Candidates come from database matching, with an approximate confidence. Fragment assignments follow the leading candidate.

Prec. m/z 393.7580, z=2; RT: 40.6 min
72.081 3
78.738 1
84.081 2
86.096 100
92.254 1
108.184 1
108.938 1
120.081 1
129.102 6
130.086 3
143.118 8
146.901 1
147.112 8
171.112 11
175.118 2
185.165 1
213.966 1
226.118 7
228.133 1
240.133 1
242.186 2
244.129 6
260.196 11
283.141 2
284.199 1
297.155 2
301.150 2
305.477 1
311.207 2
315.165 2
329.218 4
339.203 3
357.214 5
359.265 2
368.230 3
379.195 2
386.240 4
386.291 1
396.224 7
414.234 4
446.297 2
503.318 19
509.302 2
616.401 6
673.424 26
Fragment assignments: 147.112 y1 +K | 260.196 y2 +I | 359.265 y3 +V | 446.297 y4 +S | 503.318 y5 +G | 616.401 y6 +I | 673.424 y7 +G | 171.112 b2 +LG | 284.199 b3 +I | 129.102 y1-18 | 130.086 y1-17 | 242.186 y2-18 | 143.118 a2 | 226.118 GSV-18 internal | 228.133 GIG internal | 244.129 GSV internal | 315.165 GIGS internal | 357.214 IGSV internal | 72.081 immonium V | 84.081 immonium K-17 | 86.096 immonium L/I
Possible sequences:
  LGIGSVIK, high
Explained intensity: 82%
Order not fixed by the main ion series: none

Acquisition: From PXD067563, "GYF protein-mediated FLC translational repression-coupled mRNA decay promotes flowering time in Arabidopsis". The material is from Arabidopsis thaliana. Conditions of this sample: material: seedlings; time: 1 week old; genotype: wild type; treatment: GFP-Trap pull-down; extract: GFP-Trap immunoprecipitate, on-bead digest. Digested with trypsin. Tandem mass spectra were obtained on Orbitrap Eclipse by means of HCD fragmentation.